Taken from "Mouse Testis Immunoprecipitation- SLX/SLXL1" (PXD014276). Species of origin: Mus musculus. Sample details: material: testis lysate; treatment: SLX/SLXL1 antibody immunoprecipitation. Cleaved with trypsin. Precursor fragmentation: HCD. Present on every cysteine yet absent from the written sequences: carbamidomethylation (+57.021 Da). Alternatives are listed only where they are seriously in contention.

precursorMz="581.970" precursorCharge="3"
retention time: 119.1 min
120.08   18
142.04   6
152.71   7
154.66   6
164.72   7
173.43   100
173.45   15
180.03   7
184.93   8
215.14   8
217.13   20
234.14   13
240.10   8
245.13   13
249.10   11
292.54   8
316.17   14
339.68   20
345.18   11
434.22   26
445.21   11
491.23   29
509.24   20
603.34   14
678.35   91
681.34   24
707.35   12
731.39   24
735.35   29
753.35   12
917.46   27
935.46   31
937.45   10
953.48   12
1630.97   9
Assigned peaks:
120.08,imm. F
215.14,a2
217.13,int PF-CO
234.14,y2
245.13,int PF
316.17,int PFA
339.68,y6^2
345.18,y3-H2O
434.22,y4
445.21,int PFAE
491.23,b4-H2O
509.24,b4
678.35,y6
735.35,b6-H2O
935.46,b8-H2O
953.48,b8
Suggested sequence: EIEHPFISLPFAESK
How sure: 90%
Lower-ranked matches: nothing close
Matched intensity: 54%
Backbone bonds with an ion: 5 of 14
From protein: Centrosomal protein of 295 kDa (Cep295, Q8BQ48)
Precursor neutral mass: 1742.888 Da
Residues whose order the peaks leave open: E1-H4, P5-S8, P10-F11, A12-E13, S14-K15